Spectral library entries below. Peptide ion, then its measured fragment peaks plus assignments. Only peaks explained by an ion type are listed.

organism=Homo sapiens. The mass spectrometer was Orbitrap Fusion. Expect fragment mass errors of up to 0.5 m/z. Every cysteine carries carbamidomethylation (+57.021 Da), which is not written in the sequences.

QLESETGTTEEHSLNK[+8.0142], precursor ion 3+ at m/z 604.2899
1) 155.0=64.8 y1
2) 214.1=99.8 a2
3) 224.1=56.2 b2-H2O
4) 225.1=68.3 b2-NH3
5) 242.1=41.5 b2
6) 269.1=64.1 y2
7) 469.3=52.5 y4
8) 483.0=51.2 y8(2+)
9) 533.8=44.2 y9(2+)
10) 562.3=38.2 y10(2+)
11) 569.3=37.2 b5-H2O
12) 598.4=36.0 precursor-H2O(3+)
13) 606.3=65.2 y5
14) 612.9=59.9 y11(2+)
15) 735.4=43.7 y6
16) 864.3=52.5 y7
17) 965.5=100.0 y8
18) 966.4=38.2 y8 M+1
Certainty: 99%

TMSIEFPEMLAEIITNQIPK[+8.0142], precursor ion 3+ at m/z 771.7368
1) 205.1=48.8 a2
2) 215.1=20.1 b2-H2O
3) 233.1=33.8 b2
4) 252.1=100.0 y2
5) 302.1=27.7 b3-H2O
6) 607.3=33.4 y5
7) 691.3=19.5 y6-NH3 or b6-H2O
8) 708.3=48.2 y6
9) 821.4=63.8 y7
10) 822.5=22.5 y7 M+1
11) 934.4=21.6 y8
12) 935.4=39.3 b8
13) 1063.6=30.3 y9
14) 1066.4=24.5 b9
15) 1134.6=25.0 y10
Certainty: 99%

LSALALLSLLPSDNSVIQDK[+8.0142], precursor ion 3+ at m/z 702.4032
1) 183.1=12.2 b2-H2O
2) 201.1=13.3 b2
3) 254.1=13.5 b3-H2O
4) 270.1=13.0 y2
5) 272.1=13.8 b3
6) 367.3=10.2 b4-H2O
7) 381.2=10.4 y3-NH3
8) 385.2=9.0 b4
9) 398.2=14.9 y3
10) 438.2=19.4 b5-H2O
11) 456.2=25.0 b5
12) 511.3=22.6 y4
13) 551.2=14.8 b6-H2O
14) 555.9=47.9 y10(2+)
15) 569.3=24.6 b6
16) 751.4=23.9 b8-H2O
17) 752.4=10.7 b8-H2O M+1
18) 811.4=10.7 y7
19) 926.4=11.9 y8
20) 1013.4=25.1 y9
21) 1014.5=12.4 y9 M+1
22) 1092.5=9.4 y10-H2O or b11
23) 1110.5=100.0 y10
24) 1111.5=49.8 y10 M+1
Certainty: 99%